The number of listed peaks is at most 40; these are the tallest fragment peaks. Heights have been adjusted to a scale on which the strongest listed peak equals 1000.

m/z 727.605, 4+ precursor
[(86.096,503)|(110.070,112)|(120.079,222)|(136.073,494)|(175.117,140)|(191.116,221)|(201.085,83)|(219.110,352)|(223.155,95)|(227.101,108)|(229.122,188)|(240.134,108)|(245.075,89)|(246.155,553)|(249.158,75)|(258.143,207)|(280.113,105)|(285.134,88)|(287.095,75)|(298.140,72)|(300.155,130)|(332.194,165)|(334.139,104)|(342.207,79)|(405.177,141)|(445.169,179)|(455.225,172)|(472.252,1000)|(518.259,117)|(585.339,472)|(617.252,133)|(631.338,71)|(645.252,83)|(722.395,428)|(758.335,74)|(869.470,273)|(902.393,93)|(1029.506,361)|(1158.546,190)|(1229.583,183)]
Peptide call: FAILDAVNGDEYLSGLAEC[Carbamidomethyl]FHLPEAR
Chance of being right: 65%
Other contenders: FAIIDAVNGDEYLSGLAEC[Carbamidomethyl]FHLPEAR (confidence 20%)
Assignments (first sequence):
[(86.096,503) <immonium L/I>|(110.070,112) <immonium H>|(120.079,222) <immonium F>|(136.073,494) <immonium Y>|(175.117,140) <y1>|(191.116,221) <a2>|(201.085,83) <int(AE)>|(219.110,352) <b2>|(223.155,95) <unknown>|(227.101,108) <int(PE)>|(229.122,188) <y2-NH3>|(240.134,108) <int(LSG-H2O)>|(245.075,89) <int(DE)>|(246.155,553) <y2>|(249.158,75) <unknown>|(258.143,207) <int(LSG)>|(280.113,105) <unknown>|(285.134,88) <int(FH)>|(287.095,75) <int(NGD)>|(298.140,72) <int(PEA)>|(300.155,130) <int(LDA)>|(332.194,165) <b3>|(334.139,104) <unknown>|(342.207,79) <int(ILD)>|(405.177,141) <unknown>|(445.169,179) <int(C[Carbamidomethyl]FH)>|(455.225,172) <y4-NH3>|(472.252,1000) <y4>|(518.259,117) <unknown>|(585.339,472) <y5>|(617.252,133) <unknown>|(631.338,71) <b6>|(645.252,83) <unknown>|(722.395,428) <y6>|(758.335,74) <unknown>|(869.470,273) <y7>|(902.393,93) <unknown>|(1029.506,361) <y8>|(1158.546,190) <y9>|(1229.583,183) <y10>]

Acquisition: Phosphopeptide enrichment by HAMMOC (hydroxy acid-modified metal oxide chromatography) followed by LC-MS/MS; some runs analyse a precipitate fraction. The peptides result from digestion with trypsin.